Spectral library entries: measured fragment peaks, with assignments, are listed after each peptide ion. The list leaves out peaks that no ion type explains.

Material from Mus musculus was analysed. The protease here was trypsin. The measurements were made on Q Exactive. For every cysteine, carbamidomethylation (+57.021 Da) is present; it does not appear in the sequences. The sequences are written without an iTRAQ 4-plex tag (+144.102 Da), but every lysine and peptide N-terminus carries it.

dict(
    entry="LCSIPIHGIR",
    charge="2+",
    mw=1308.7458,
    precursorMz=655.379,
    peak_list=[(110.071, 319, "immonium H"), (145.108, 572, "intact tag"), (175.119, 281, "y1"), (230.198, 170, "a1"), (258.193, 244, "b1"), (345.224, 105, "y3"), (348.203, 96, "int PIH"), (418.224, 125, "b2"), (465.257, 170, "y4-NH3"), (477.262, 88, "a3"), (482.283, 131, "y4"), (487.244, 321, "b3-H2O"), (505.256, 284, "b3"), (518.306, 101, "int PIHGI"), (590.346, 90, "a4"), (600.331, 203, "b4-H2O"), (618.341, 209, "b4"), (675.394, 162, "y6-NH3"), (692.420, 999, "y6"), (805.505, 120, "y7"), (828.479, 108, "b6"), (892.537, 312, "y8"), (1052.567, 688, "y9")]
)
Confidence: very high

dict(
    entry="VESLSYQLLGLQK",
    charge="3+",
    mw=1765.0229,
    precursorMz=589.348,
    peak_list=[(101.071, 120, "immonium Q"), (136.076, 999, "immonium Y"), (145.108, 238, "intact tag"), (244.177, 96, "b1"), (291.215, 715, "y1"), (292.129, 147, "int YQ"), (373.220, 121, "b2"), (401.263, 165, "y2-H2O"), (402.246, 392, "y2-NH3"), (419.273, 337, "y2"), (442.242, 117, "b3-H2O"), (460.252, 383, "b3"), (532.358, 226, "y3"), (545.343, 83, "a4"), (555.326, 283, "b4-H2O"), (572.354, 81, "y4-NH3"), (573.337, 304, "b4"), (642.358, 947, "b5-H2O"), (660.369, 712, "b5"), (702.464, 410, "y5"), (805.422, 361, "b6-H2O"), (815.547, 142, "y6"), (823.432, 122, "b6"), (951.490, 538, "b7"), (1064.574, 85, "b8")]
)
Confidence: very high

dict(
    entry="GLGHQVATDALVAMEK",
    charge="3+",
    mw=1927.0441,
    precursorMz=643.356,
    peak_list=[(101.071, 113, "immonium Q"), (110.071, 141, "immonium H"), (145.108, 138, "intact tag"), (291.215, 634, "y1"), (319.180, 937, "b5^2+"), (368.715, 488, "b6^2+"), (372.236, 113, "b3"), (402.247, 167, "y2-H2O"), (404.233, 364, "b7^2+"), (420.257, 320, "y2"), (445.752, 102, "b8-H2O^2+"), (481.300, 186, "a4"), (503.263, 205, "b9-H2O^2+"), (509.295, 400, "b4"), (512.269, 999, "b9^2+"), (547.789, 452, "b10^2+"), (551.298, 412, "y3"), (622.335, 733, "y4"), (637.355, 266, "b5"), (721.405, 368, "y5"), (736.423, 185, "b6"), (834.488, 120, "y6"), (1023.536, 120, "b9"), (1094.573, 156, "b10")]
)
Confidence: very high

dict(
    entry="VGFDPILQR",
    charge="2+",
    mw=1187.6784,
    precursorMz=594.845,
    peak_list=[(120.081, 56, "immonium F"), (145.108, 161, "intact tag"), (175.119, 153, "y1"), (183.149, 38, "int PI-CO"), (211.144, 42, "int PI"), (216.182, 52, "a1"), (242.150, 30, "int LQ"), (244.178, 44, "b1"), (286.151, 44, "y2-NH3"), (303.177, 24, "y2"), (324.228, 25, "int PIL"), (399.235, 50, "y3-NH3"), (416.261, 23, "y3"), (420.273, 77, "a3"), (448.268, 58, "b3"), (563.295, 317, "b4"), (609.372, 62, "y5-NH3"), (626.399, 999, "y5"), (660.348, 41, "b5"), (741.427, 27, "y6"), (773.434, 43, "b6"), (945.516, 164, "y8")]
)
Confidence: very high

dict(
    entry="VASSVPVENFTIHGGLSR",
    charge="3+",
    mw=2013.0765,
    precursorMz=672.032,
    peak_list=[(110.071, 273, "immonium H"), (120.081, 339, "immonium F"), (145.108, 289, "intact tag"), (158.092, 92, "y1-NH3"), (169.134, 247, "int VP-CO"), (175.119, 409, "y1"), (197.128, 210, "int VP"), (244.177, 112, "b1"), (313.672, 289, "y6^2+"), (326.171, 172, "int PVE"), (384.237, 90, "b3-H2O"), (402.247, 184, "b3"), (440.213, 143, "int PVEN"), (471.268, 598, "b4-H2O"), (489.278, 999, "b4"), (560.353, 110, "a5"), (570.337, 799, "b5-H2O"), (588.348, 645, "b5"), (626.337, 646, "y6"), (739.421, 309, "y7"), (840.469, 368, "y8"), (987.536, 147, "y9"), (1101.580, 207, "y10"), (1230.623, 162, "y11"), (1426.742, 135, "y13")]
)
Confidence: very high

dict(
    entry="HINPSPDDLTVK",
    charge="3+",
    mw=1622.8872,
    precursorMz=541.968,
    peak_list=[(110.071, 84, "immonium H"), (145.108, 200, "intact tag"), (157.097, 143, "int PS-CO"), (185.092, 93, "int PS"), (213.087, 129, "int PD"), (255.152, 295, "b3^2+"), (282.168, 222, "b1"), (291.215, 917, "y1"), (303.678, 149, "b4^2+"), (328.114, 505, "int PDD"), (338.186, 65, "b5-H2O^2+"), (390.283, 563, "y2"), (395.252, 210, "b2"), (481.301, 78, "a3"), (491.331, 591, "y3"), (509.296, 999, "b3"), (604.416, 194, "y4"), (675.370, 160, "b5-H2O"), (693.381, 165, "b5"), (719.443, 164, "y5"), (834.471, 125, "y6"), (931.523, 257, "y7"), (1020.487, 121, "b8")]
)
Confidence: very high